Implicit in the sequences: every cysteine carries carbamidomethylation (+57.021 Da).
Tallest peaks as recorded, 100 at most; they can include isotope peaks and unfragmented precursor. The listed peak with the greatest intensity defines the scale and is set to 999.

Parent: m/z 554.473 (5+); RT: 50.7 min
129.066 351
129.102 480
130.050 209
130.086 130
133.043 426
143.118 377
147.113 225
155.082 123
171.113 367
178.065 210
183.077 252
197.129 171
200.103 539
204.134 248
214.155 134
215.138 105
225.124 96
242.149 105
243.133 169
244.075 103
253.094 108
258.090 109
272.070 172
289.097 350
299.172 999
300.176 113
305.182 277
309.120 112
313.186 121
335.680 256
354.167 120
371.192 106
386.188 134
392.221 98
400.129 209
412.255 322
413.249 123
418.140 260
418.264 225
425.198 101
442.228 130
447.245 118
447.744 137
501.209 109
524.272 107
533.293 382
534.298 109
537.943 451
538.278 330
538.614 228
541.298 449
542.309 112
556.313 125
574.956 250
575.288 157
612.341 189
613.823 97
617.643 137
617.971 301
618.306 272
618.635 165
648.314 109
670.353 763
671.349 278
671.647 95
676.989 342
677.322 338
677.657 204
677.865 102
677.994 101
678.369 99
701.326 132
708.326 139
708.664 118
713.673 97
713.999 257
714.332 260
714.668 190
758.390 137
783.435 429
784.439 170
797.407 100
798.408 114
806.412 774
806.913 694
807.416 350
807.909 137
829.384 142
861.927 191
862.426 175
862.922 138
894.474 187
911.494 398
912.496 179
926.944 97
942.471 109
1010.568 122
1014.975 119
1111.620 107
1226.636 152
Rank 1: VAQLEAQCQEPCKDTVQIHDITGK (very strong)
PTMs: only the fixed ones
Chemical formula: C115H190N34O41S2
Monoisotopic mass: 2767.3269 Da
Matched intensity: 74%
Bond coverage: 19 of 23
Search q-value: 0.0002
Protein match: Fibrinogen gamma chain (FGG, P02679)
Residues: 154-177
Protein's organism: Homo sapiens
Precursor neutral mass: 2767.329 Da
Residues whose order the peaks leave open: V1-A2, C8-E10, P11-C12
Fragment annotation:
- 129.102: y1-H2O
- 130.086: y1-NH3
- 133.043: C(cam) immonium
- 143.118: a2
- 147.113: y1
- 171.113: b2
- 197.129: IT-H2O internal
- 200.103: AQ internal
- 204.134: y2
- 214.155: QL-CO internal
- 215.138: IT internal
- 225.124: LE-H2O internal
- 242.149: QL internal
- 243.133: LE internal
- 253.094: HD internal
- 258.090: PC internal
- 289.097: QC internal
- 299.172: b3
- 300.176: b3 13C
- 305.182: y3
- 313.186: AQL internal
- 335.680: y6 2+
- 371.192: QLE internal
- 386.188: PCK internal
- 392.221: y7 2+
- 400.129: CQE-H2O internal
- 412.255: b4
- 418.140: CQE internal
- 418.264: y4
- 442.228: AQLE internal
- 447.245: y8-H2O 2+
- 501.209: PCKD internal
- 524.272: b5-NH3
- 533.293: y5
- 534.298: y5 13C
- 537.943: y14 3+
- 538.278: y14 3+ 13C
- 538.614: y14 3+ 13C2
- 541.298: b5
- 556.313: y10 2+
- 612.341: b6
- 613.823: y11 2+
- 670.353: y6
- 676.989: y17 3+
- 677.322: y17 3+ 13C
- 677.657: y17 3+ 13C2
- 677.865: y12 2+
- 677.994: y17 3+ 13C3
- 678.369: y12 2+ 13C
- 701.326: PCKDTV internal
- 783.435: y7
- 784.439: y7 13C
- 797.407: y14-H2O 2+
- 806.412: y14 2+
- 806.913: y14 2+ 13C
- 807.416: y14 2+ 13C2
- 861.927: y15-H2O 2+
- 862.426: y15-H2O 2+ 13C
- 862.922: y15-H2O 2+ 13C2
- 894.474: y8-NH3
- 911.494: y8
- 912.496: y8 13C
- 1010.568: y9
- 1014.975: y17 2+
- 1111.620: y10
- 1226.636: y11

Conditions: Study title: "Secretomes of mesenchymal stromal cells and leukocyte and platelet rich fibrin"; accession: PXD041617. The analysed material came from Homo sapiens. Experimental condition: material: L-PRF conditioned medium; extract: conditioned medium, 3 kDa ultrafiltration. Protease for the digest: trypsin. These are HCD spectra acquired on LTQ Orbitrap Elite.